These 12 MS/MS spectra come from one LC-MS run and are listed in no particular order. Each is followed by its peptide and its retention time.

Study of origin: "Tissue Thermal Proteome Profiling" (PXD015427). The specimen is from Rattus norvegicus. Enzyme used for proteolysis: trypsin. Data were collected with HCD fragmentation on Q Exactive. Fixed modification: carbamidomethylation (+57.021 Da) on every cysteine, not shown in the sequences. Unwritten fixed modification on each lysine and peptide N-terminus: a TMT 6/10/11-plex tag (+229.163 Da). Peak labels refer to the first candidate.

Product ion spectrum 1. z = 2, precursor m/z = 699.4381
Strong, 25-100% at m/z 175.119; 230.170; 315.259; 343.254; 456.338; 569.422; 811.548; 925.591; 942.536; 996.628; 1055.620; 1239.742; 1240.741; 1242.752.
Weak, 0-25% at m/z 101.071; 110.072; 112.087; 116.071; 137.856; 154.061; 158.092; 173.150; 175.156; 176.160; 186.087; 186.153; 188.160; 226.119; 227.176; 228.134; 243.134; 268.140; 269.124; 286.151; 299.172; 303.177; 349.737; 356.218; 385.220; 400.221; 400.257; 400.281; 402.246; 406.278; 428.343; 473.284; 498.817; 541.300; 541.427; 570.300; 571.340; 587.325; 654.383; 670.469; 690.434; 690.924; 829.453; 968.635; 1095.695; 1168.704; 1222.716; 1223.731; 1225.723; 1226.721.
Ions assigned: 175.119 = y1+, 303.177 = y2+, 402.246 = y3+, 473.284 = y4+, 587.325 = y5+, 829.453 = y7+, 942.536 = y8+, 1055.620 = y9+, 343.254 = b1+, 456.338 = b2+, 569.422 = b3+, 811.548 = b5+, 925.591 = b6+, 996.628 = b7+, 1095.695 = b8+, 158.092 = y1-NH3+, 286.151 = y2-NH3+, 385.220 = y3-NH3+, 570.300 = y5-NH3+, 315.259 = a1+, 428.343 = a2+, 541.427 = a3+, 968.635 = a7+, 690.434 = precursor-H2O++, 690.924 = precursor-NH3++, 186.087 = int. NA, 227.176 = int. LL, 228.134 = int. LN, 243.134 = int. LE, 299.172 = int. LNA, 356.218 = int. LLE, 101.071 = immonium Q, 112.087 = immonium R-NH3, 230.170 = whole tag
Top hit: LLLELNAVQR (confidence 0.99)
RT (min): 60.2

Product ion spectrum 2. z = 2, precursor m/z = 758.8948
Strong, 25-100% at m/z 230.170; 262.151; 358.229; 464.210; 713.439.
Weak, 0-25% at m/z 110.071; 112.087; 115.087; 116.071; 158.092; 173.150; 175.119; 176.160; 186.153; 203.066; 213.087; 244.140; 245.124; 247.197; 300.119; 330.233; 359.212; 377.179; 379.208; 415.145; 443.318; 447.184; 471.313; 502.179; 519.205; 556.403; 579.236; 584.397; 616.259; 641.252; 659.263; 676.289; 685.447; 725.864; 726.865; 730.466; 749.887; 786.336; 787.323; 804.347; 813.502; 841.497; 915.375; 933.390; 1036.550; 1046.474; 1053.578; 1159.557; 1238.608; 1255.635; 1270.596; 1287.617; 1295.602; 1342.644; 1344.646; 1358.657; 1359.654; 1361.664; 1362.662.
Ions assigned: 175.119 = y1+, 262.151 = y2+, 377.179 = y3+, 464.210 = y4+, 579.236 = y5+, 676.289 = y6+, 804.347 = y7+, 933.390 = y8+, 1046.474 = y9+, 1159.557 = y10+, 358.229 = b1+, 471.313 = b2+, 584.397 = b3+, 713.439 = b4+, 841.497 = b5+, 1053.578 = b7+, 1255.635 = b9+, 158.092 = y1-NH3+, 244.140 = y2-H2O+, 245.124 = y2-NH3+, 447.184 = y4-NH3+, 659.263 = y6-NH3+, 786.336 = y7-H2O+, 787.323 = y7-NH3+, 915.375 = y8-H2O+, 1036.550 = b7-NH3+, 1238.608 = b9-NH3+, 330.233 = a1+, 443.318 = a2+, 556.403 = a3+, 685.447 = a4+, 813.502 = a5+, 749.887 = precursor-H2O++, 203.066 = int. DS, 213.087 = int. PD, 300.119 = int. PDS, 415.145 = int. PDSD, 502.179 = int. PDSDS, 112.087 = immonium R-NH3, 230.170 = whole tag
Top hit: QLLEQPDSDSR (confidence 0.99)
RT (min): 32.8

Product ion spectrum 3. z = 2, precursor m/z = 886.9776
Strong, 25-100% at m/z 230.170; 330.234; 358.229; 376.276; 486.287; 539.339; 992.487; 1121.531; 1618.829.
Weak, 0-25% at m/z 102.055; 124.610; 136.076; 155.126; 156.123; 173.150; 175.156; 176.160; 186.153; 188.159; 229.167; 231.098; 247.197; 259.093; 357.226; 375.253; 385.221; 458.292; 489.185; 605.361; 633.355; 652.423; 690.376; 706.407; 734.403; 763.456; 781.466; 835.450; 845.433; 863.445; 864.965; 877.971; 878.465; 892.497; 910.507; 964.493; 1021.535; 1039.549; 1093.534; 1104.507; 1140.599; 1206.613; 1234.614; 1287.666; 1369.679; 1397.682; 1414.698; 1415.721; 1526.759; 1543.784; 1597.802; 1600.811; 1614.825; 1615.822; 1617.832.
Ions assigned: 376.276 = y1+, 539.339 = y2+, 652.423 = y3+, 781.466 = y4+, 910.507 = y5+, 1039.549 = y6+, 1140.599 = y7+, 1287.666 = y8+, 1415.721 = y9+, 358.229 = b1+, 486.287 = b2+, 633.355 = b3+, 734.403 = b4+, 863.445 = b5+, 992.487 = b6+, 1121.531 = b7+, 1234.614 = b8+, 1397.682 = b9+, 763.456 = y4-H2O+, 892.497 = y5-H2O+, 1021.535 = y6-H2O+, 845.433 = b5-H2O+, 1104.507 = b7-NH3+, 330.234 = a1+, 458.292 = a2+, 605.361 = a3+, 706.407 = a4+, 835.450 = a5+, 964.493 = a6+, 1093.534 = a7+, 1206.613 = a8+, 1369.679 = a9+, 877.971 = precursor-H2O++, 878.465 = precursor-NH3++, 231.098 = int. TE, 259.093 = int. EE, 489.185 = int. TEEE, 102.055 = immonium E, 136.076 = immonium Y, 230.170 = whole tag
Top hit: QQFTEEEIYK (confidence 0.99)
RT (min): 41.4

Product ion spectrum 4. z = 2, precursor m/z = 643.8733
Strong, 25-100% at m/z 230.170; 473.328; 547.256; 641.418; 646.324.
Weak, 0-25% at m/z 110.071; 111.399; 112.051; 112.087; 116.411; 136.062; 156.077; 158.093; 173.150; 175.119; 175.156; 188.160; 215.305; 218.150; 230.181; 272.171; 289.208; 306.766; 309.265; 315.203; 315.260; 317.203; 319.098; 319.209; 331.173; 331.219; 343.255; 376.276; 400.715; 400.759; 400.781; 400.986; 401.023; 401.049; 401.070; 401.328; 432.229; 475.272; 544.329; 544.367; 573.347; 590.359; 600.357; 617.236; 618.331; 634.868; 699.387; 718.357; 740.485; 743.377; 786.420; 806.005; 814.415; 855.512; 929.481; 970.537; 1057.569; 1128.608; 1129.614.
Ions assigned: 376.276 = y1+, 473.328 = y2+, 544.367 = y3+, 641.418 = y4+, 740.485 = y5+, 855.512 = y6+, 970.537 = y7+, 317.203 = b1+, 432.229 = b2+, 547.256 = b3+, 646.324 = b4+, 743.377 = b5+, 814.415 = b6+, 289.208 = a1+, 618.331 = a4+, 786.420 = a6+, 634.868 = precursor-H2O++, 230.170 = whole tag
Top hit: SDDVPAPK (confidence 0.99)
RT (min): 29.3

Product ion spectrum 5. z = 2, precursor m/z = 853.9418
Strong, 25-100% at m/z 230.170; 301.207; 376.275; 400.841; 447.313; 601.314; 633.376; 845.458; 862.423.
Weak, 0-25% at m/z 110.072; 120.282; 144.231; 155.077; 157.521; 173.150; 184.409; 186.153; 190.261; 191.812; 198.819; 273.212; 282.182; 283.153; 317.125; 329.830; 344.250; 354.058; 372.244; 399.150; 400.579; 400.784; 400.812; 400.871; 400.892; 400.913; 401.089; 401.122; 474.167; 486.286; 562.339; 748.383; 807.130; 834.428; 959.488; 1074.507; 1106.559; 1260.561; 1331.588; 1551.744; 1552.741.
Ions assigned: 376.275 = y1+, 447.313 = y2+, 562.339 = y3+, 633.376 = y4+, 845.458 = y6+, 1106.559 = y8+, 301.207 = b1+, 372.244 = b2+, 486.286 = b3+, 601.314 = b4+, 748.383 = b5+, 862.423 = b6+, 959.488 = b7+, 1074.507 = b8+, 1260.561 = b10+, 273.212 = a1+, 344.250 = a2+, 834.428 = a6+, 399.150 = int. PDAD, 230.170 = whole tag
Top hit: AANDFNPDADAK (confidence 0.99)
RT (min): 33.8

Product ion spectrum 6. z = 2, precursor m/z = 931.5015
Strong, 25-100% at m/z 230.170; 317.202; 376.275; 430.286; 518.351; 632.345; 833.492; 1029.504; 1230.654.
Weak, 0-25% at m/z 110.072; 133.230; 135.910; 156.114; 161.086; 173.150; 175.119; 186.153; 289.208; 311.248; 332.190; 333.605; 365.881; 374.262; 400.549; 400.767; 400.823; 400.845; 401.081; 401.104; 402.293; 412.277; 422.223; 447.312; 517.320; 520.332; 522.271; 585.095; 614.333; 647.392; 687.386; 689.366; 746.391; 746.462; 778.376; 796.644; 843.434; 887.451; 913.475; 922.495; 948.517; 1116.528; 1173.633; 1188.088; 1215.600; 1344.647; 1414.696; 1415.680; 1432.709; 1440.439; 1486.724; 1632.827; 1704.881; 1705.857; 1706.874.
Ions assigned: 376.275 = y1+, 447.312 = y2+, 518.351 = y3+, 647.392 = y4+, 746.462 = y5+, 833.492 = y6+, 948.517 = y7+, 1173.633 = y10+, 1230.654 = y11+, 1432.709 = y13+, 317.202 = b1+, 430.286 = b2+, 517.320 = b3+, 632.345 = b4+, 689.366 = b5+, 746.391 = b6+, 843.434 = b7+, 1029.504 = b9+, 1116.528 = b10+, 1215.600 = b11+, 1344.647 = b12+, 1415.680 = b13+, 1486.724 = b14+, 1414.696 = y13-H2O+, 412.277 = b2-H2O+, 614.333 = b4-H2O+, 289.208 = a1+, 402.293 = a2+, 922.495 = precursor-H2O++, 230.170 = whole tag
Top hit: SLSDGGPADSVEAAK (confidence 0.99)
RT (min): 36.5

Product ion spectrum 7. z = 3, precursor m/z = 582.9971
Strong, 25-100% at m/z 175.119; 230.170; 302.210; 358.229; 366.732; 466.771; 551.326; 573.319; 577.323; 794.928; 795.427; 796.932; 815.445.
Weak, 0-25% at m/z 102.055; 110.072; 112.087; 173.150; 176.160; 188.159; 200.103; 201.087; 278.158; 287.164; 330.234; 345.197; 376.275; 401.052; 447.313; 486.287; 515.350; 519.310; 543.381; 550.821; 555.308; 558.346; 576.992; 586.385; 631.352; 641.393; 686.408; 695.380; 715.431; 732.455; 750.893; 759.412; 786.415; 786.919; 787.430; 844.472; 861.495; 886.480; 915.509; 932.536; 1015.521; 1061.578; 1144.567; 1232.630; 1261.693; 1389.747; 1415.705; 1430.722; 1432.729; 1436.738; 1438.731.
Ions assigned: 175.119 = y1+, 302.210 = y3++, 732.455 = y4+, 366.732 = y4++, 861.495 = y5+, 932.536 = y6+, 466.771 = y6++, 1061.578 = y7+, 1261.693 = y9+, 631.352 = y9++, 1389.747 = y10+, 695.380 = y10++, 358.229 = b1+, 486.287 = b2+, 573.319 = b3+, 686.408 = b4+, 815.445 = b5+, 886.480 = b6+, 1015.521 = b7+, 1144.567 = b8+, 515.350 = y2-NH3+, 586.385 = y3-NH3+, 715.431 = y4-NH3+, 844.472 = y5-NH3+, 915.509 = y6-NH3+, 555.308 = b3-H2O+, 330.234 = a1+, 576.992 = precursor-H2O+++, 577.323 = precursor-NH3+++, 201.087 = int. EA, 558.346 = int. EAK, 102.055 = immonium E, 112.087 = immonium R-NH3, 230.170 = whole tag
Top hit: QQSLEAEEAKR (confidence 0.99)
RT (min): 24.5

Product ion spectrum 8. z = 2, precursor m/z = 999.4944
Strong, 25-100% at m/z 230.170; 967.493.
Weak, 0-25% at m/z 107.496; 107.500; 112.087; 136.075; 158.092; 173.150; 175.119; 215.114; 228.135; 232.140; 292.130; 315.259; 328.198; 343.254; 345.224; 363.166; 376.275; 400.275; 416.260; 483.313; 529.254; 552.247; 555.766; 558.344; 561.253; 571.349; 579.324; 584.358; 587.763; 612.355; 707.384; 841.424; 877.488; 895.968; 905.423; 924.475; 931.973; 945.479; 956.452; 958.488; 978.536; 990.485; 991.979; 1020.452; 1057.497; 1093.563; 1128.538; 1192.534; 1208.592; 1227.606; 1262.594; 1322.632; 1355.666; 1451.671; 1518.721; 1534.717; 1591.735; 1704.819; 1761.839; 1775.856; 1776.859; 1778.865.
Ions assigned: 175.119 = y1+, 232.140 = y2+, 345.224 = y3+, 416.260 = y4+, 579.324 = y5+, 707.384 = y6+, 877.488 = y8+, 978.536 = y9+, 1093.563 = y10+, 1208.592 = y11+, 1322.632 = y12+, 1451.671 = y13+, 343.254 = b1+, 400.275 = b2+, 905.423 = b6+, 1020.452 = b7+, 1192.534 = b9+, 158.092 = y1-NH3+, 215.114 = y2-NH3+, 328.198 = y3-NH3+, 1534.717 = y14-CH4SO+, 1591.735 = y15-CH4SO+, 483.313 = b3-CH4SO+, 612.355 = b4-CH4SO+, 841.424 = b6-CH4SO+, 956.452 = b7-CH4SO+, 1057.497 = b8-CH4SO+, 1128.538 = b9-CH4SO+, 1227.606 = b10-CH4SO+, 1355.666 = b11-CH4SO+, 1518.721 = b12-CH4SO+, 315.259 = a1+, 967.493 = precursor-CH4SO++, 990.485 = precursor-H2O++, 363.166 = int. QYA, 112.087 = immonium R-NH3, 136.075 = immonium Y, 230.170 = whole tag
Top hit: LGM(+15.99)ENDDTAVQYAIGR (confidence 0.99)
RT (min): 43.2

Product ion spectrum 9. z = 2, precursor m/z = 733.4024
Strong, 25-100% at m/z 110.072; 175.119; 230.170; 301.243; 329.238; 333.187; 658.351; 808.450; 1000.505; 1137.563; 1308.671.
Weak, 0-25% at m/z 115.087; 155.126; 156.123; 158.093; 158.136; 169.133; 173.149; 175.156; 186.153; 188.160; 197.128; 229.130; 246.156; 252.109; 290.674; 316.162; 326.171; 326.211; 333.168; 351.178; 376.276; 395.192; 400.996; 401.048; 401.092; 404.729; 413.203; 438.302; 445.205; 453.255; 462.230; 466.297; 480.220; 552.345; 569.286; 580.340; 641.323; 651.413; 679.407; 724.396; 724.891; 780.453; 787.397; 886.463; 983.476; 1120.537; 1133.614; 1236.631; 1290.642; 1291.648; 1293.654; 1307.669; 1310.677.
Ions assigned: 175.119 = y1+, 246.156 = y2+, 333.187 = y3+, 462.230 = y4+, 658.351 = y6+, 787.397 = y7+, 886.463 = y8+, 1000.505 = y9+, 1137.563 = y10+, 569.286 = y10++, 329.238 = b1+, 466.297 = b2+, 580.340 = b3+, 679.407 = b4+, 808.450 = b5+, 404.729 = b5++, 453.255 = b6++, 1133.614 = b8+, 158.093 = y1-NH3+, 229.130 = y2-NH3+, 316.162 = y3-NH3+, 445.205 = y4-NH3+, 641.323 = y6-NH3+, 983.476 = y9-NH3+, 1120.537 = y10-NH3+, 301.243 = a1+, 438.302 = a2+, 552.345 = a3+, 651.413 = a4+, 780.453 = a5+, 724.396 = precursor-H2O++, 724.891 = precursor-NH3++, 169.133 = int. PV-CO, 197.128 = int. PV, 252.109 = int. HN, 326.171 = int. VEP, 351.178 = int. HNV, 413.203 = int. PVES, 480.220 = int. HNVE, 110.072 = immonium H, 230.170 = whole tag
Top hit: VHNVEPVESAR (confidence 0.99)
RT (min): 23.0

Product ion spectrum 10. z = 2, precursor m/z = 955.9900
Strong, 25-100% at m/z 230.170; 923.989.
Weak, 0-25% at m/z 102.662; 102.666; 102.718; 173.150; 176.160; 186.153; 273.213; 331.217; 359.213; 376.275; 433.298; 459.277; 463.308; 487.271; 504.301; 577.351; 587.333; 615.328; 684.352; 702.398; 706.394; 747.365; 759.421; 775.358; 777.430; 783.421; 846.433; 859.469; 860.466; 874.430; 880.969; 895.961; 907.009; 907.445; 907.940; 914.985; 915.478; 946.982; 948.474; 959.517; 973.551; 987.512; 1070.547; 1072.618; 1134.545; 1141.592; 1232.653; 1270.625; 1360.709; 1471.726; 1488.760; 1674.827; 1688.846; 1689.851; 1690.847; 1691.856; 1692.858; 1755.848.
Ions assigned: 376.275 = y1+, 463.308 = y2+, 577.351 = y3+, 706.394 = y4+, 777.430 = y5+, 359.213 = b1+, 487.271 = b2+, 615.328 = b3+, 775.358 = b4+, 874.430 = b5+, 987.512 = b6+, 1134.545 = b7+, 759.421 = y5-H2O+, 860.466 = y6-CH4SO+, 907.445 = y6-NH3+, 973.551 = y7-CH4SO+, 1072.618 = y8-CH4SO+, 1232.653 = y9-CH4SO+, 1360.709 = y10-CH4SO+, 1488.760 = y11-CH4SO+, 1070.547 = b7-CH4SO+, 1141.592 = b8-CH4SO+, 1270.625 = b9-CH4SO+, 331.217 = a1+, 459.277 = a2+, 587.333 = a3+, 747.365 = a4+, 846.433 = a5+, 959.517 = a6+, 923.989 = precursor-CH4SO++, 946.982 = precursor-H2O++, 230.170 = whole tag
Top hit: EQQCVIM(+15.99)AENSK (confidence 0.99)
RT (min): 30.2

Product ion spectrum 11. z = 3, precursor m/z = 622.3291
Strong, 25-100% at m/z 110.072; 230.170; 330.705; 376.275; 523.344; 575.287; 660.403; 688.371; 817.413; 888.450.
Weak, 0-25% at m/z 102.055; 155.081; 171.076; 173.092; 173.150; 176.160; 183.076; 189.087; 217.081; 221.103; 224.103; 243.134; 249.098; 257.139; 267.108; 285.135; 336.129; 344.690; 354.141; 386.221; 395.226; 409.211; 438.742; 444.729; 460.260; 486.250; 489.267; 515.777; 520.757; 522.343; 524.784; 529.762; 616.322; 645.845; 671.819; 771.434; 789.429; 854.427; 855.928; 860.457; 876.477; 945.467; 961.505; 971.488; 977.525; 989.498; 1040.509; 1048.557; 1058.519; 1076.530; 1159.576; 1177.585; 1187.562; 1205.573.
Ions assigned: 376.275 = y1+, 523.344 = y2+, 660.403 = y3+, 330.705 = y3++, 395.226 = y4++, 876.477 = y5+, 438.742 = y5++, 977.525 = y6+, 489.267 = y6++, 1048.557 = y7+, 524.784 = y7++, 645.845 = y9++, 460.260 = b2+, 575.287 = b3+, 688.371 = b4+, 817.413 = b5+, 888.450 = b6+, 989.498 = b7+, 1076.530 = b8+, 1205.573 = b9+, 671.819 = b10++, 771.434 = y4-H2O+, 386.221 = y4-H2O++, 515.777 = y7-H2O++, 971.488 = b7-H2O+, 1058.519 = b8-H2O+, 1187.562 = b9-H2O+, 860.457 = a6+, 961.505 = a7+, 1177.585 = a9+, 616.322 = precursor-H2O+++, 155.081 = int. AT-H2O, 171.076 = int. TS-H2O, 173.092 = int. AT, 189.087 = int. TS, 217.081 = int. SE, 243.134 = int. LE, 249.098 = int. EH-H2O, 257.139 = int. HF-CO, 267.108 = int. EH, 285.135 = int. HF, 336.129 = int. SEH-H2O, 354.141 = int. SEH, 102.055 = immonium E, 110.072 = immonium H, 230.170 = whole tag
Top hit: TEDLEATSEHFK (confidence 0.99)
RT (min): 37.4

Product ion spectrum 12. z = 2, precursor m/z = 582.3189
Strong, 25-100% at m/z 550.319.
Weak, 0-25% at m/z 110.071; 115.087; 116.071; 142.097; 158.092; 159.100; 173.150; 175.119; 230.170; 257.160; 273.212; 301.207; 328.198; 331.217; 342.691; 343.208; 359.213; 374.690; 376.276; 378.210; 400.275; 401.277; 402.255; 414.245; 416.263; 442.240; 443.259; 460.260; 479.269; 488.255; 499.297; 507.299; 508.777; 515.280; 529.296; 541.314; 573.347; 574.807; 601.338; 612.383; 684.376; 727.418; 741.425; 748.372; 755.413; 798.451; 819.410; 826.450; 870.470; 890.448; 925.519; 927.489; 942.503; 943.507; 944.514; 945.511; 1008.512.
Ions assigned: 175.119 = y1+, 416.263 = y4+, 359.213 = b1+, 488.255 = b2+, 601.338 = b3+, 748.372 = b4+, 819.410 = b5+, 890.448 = b6+, 158.092 = y1-NH3+, 257.160 = y2-NH3+, 328.198 = y3-NH3+, 499.297 = y5-CH4SO+, 612.383 = y6-CH4SO+, 741.425 = y7-CH4SO+, 684.376 = b4-CH4SO+, 755.413 = b5-CH4SO+, 826.450 = b6-CH4SO+, 925.519 = b7-CH4SO+, 331.217 = a1+, 460.260 = a2+, 573.347 = a3+, 550.319 = precursor-CH4SO++, 230.170 = whole tag
Top hit: EELM(+15.99)AAVR (confidence 0.99)
RT (min): 30.8